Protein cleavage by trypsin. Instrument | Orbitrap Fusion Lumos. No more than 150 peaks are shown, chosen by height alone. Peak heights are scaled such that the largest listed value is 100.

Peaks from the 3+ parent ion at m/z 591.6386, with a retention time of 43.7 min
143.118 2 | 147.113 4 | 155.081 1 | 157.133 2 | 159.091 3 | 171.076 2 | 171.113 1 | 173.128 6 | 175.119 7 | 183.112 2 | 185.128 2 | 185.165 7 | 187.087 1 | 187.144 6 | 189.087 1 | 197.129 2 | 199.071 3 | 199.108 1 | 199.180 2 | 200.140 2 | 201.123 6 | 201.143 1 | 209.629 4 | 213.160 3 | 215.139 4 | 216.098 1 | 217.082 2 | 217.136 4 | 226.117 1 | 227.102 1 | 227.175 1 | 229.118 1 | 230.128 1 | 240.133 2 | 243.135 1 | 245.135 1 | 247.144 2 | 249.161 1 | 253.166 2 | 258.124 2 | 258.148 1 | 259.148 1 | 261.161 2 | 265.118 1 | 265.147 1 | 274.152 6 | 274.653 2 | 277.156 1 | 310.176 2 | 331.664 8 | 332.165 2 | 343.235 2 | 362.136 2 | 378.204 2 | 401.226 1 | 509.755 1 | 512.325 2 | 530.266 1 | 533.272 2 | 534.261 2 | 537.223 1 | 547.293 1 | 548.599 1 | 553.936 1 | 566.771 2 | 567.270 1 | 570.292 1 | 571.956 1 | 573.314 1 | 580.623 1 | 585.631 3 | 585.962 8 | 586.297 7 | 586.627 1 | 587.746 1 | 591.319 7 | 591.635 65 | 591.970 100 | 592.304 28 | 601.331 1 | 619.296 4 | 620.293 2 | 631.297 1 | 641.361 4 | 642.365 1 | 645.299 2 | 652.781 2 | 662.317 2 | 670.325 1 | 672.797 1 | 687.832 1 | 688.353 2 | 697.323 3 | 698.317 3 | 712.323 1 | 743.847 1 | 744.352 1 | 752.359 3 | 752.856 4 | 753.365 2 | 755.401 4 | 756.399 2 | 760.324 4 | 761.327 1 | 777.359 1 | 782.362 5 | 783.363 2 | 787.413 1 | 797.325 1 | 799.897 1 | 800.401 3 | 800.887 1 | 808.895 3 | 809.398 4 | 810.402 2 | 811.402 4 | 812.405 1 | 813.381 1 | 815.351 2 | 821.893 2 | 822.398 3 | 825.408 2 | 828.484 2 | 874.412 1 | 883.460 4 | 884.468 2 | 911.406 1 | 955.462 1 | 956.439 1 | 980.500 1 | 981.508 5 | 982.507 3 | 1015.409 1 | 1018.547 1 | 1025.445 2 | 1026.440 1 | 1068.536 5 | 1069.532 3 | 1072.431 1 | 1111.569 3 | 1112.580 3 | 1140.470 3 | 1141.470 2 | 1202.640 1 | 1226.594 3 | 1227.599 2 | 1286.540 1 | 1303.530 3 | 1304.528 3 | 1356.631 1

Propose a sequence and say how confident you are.
IRELENQLDDESRR
Probability: 0.99
Not ruled out: nothing close

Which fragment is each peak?
175.12	y_1
209.63	y_3^2+
253.17	b_2-NH3
265.15	y_4-H2O^2+
274.15	y_4^2+
274.65	y_4^2+ iso1
331.66	y_5^2+
332.17	y_5^2+ iso1
378.20	b_6^2+
401.23	y_3-NH3
509.76	y_8^2+
512.33	b_4
530.27	y_4-NH3
547.29	y_4
553.94	y_13^3+
566.77	y_9^2+
567.27	y_9^2+ iso1
585.63	parent-H2O^3+
585.96	parent-NH3^3+
586.30	parent-NH3^3+ iso1
586.63	parent-NH3^3+ iso2
591.64	parent^3+
591.97	parent^3+ iso1
592.30	parent^3+ iso2
631.30	y_10^2+
641.36	b_5
642.37	b_5 iso1
645.30	y_5-NH3
662.32	y_5
687.83	y_11^2+
743.85	y_12-NH3^2+
744.35	y_12-NH3^2+ iso1
752.36	y_12^2+
752.86	y_12^2+ iso1
753.37	y_12^2+ iso2
755.40	b_6
756.40	b_6 iso1
760.32	y_6-NH3
761.33	y_6-NH3 iso1
777.36	y_6
799.90	b_13^2+
821.89	y_13-NH3^2+
822.40	y_13-NH3^2+ iso1
883.46	b_7
884.47	b_7 iso1
1111.57	b_9
1112.58	b_9 iso1
1226.59	b_10
1227.60	b_10 iso1
1356.63	y_11-H2O